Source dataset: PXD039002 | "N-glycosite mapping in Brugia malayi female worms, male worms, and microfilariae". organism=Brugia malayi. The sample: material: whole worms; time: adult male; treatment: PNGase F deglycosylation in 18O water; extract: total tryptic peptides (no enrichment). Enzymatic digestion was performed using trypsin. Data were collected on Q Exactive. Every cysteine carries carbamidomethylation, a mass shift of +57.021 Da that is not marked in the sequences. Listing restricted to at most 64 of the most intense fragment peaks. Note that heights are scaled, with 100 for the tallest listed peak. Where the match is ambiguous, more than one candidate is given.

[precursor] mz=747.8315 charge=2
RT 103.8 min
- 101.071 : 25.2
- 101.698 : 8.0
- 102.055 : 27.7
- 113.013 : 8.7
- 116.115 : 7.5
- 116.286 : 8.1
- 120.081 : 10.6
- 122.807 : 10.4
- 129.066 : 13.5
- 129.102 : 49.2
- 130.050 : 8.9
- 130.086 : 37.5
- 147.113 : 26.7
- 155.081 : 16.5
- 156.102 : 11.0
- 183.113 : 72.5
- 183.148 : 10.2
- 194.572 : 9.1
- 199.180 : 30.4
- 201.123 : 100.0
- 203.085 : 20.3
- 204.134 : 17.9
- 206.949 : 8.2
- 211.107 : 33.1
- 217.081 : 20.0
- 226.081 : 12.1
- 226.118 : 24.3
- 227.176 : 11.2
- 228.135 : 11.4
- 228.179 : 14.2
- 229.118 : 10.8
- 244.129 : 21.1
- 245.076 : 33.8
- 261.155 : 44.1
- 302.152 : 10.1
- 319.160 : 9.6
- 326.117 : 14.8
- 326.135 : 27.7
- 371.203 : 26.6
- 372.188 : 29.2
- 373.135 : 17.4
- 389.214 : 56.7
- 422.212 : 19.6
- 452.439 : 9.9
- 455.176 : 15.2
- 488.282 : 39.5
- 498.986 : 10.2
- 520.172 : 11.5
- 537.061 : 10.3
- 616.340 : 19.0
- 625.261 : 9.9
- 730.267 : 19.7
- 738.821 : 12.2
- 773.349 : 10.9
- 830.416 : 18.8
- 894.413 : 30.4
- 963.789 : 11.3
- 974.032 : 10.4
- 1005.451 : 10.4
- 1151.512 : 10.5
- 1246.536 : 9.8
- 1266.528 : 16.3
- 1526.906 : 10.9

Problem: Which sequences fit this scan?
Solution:
- EVDEQM(ox)MQVQNK (highly likely)
- EVDEQMM(ox)QVQNK (less likely)

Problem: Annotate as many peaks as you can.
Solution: Imm-Q = 101.071; a1 = 102.055; y1-H2O = 129.102; y1-NH3 = 130.086; y1 = 147.113; a2 = 201.123; b2-H2O = 211.107; internal DE-CO = 217.081; internal QV = 228.135; b2 = 229.118; y2-NH3 = 244.129; internal DE = 245.076; y2 = 261.155; b3-H2O = 326.135; y3-H2O = 371.203; y3-NH3 = 372.188; internal DEQ = 373.135; y3 = 389.214; b4-H2O = 455.176; y4 = 488.282; internal DEQM(ox) = 520.172; y5 = 616.340; y10-NH3++ = 625.261; b6-H2O = 730.267; parent-H2O++ = 738.821; y7-CH4SO = 830.416; y7 = 894.413; y8-NH3 = 1005.451; y9 = 1151.512

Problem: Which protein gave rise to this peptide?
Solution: Tubulin beta chain (Q66T51), residues 325 to 336 (not unique: other genes encoding it, 1).

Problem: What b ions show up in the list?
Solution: b2.

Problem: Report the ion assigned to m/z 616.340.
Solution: The identity of the m/z 616.340 peak is y5: the last 5 residues (QVQNK), charge 1+.